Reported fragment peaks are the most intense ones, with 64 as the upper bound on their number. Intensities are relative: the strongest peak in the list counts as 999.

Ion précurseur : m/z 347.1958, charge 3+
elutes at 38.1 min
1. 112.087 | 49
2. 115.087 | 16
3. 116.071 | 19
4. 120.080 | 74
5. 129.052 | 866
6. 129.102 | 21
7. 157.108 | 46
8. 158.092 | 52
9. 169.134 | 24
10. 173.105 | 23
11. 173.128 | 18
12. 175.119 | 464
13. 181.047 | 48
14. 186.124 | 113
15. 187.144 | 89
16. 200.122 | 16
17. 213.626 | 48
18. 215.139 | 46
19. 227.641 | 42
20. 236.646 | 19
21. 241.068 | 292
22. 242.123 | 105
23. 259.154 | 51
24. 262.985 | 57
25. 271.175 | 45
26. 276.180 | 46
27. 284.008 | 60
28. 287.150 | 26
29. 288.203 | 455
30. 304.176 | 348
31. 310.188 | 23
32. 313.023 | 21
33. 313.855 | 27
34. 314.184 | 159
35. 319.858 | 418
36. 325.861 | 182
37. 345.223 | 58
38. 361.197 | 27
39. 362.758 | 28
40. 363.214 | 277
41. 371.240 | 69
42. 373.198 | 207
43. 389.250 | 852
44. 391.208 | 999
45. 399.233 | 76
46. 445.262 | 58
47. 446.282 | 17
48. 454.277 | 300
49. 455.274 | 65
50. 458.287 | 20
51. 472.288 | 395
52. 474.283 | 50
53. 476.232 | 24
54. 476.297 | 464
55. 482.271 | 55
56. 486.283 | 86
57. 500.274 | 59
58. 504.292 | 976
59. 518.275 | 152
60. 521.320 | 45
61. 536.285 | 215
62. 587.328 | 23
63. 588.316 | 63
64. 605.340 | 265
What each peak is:
  175.12 y1 +R
  288.20 y2 +L
  389.25 y3 +T
  536.29 y4 +M[+15.9949]
  304.18 b2 +RF
  391.21 b3 +S
  504.29 b4 +L
  157.11 y1-H2O
  158.09 y1-NH3
  271.18 y2-NH3
  371.24 y3-H2O
  186.12 y3-H2O^2+
  472.29 y4-CH4SO
  518.28 y4-H2O
  287.15 b2-NH3
  373.20 b3-H2O
  486.28 b4-H2O
  587.33 b5-CH4SO
  276.18 a2
  363.21 a3
  476.30 a4
  325.86 prec-CH4SO^3+
  187.14 int TL-CO
  215.14 int TL
  112.09 immonium R-NH3
  120.08 immonium F
Ranked matches:
* RFSLM[+15.9949]TLR: 0.99
Modifications: oxidation on M5
Chemical formula: C45H78N14O12S
Calculated mass: 1038.5644 Da
Mass error: +1.1 ppm
Matched intensity: 65%
Backbone bonds with an ion: 6 of 7
Observed mass: 1038.566 Da
Residues the ladder does not order: R1-F2

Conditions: Material from Homo sapiens was analysed. Digestion enzyme: trypsin. Fragmentation used: HCD.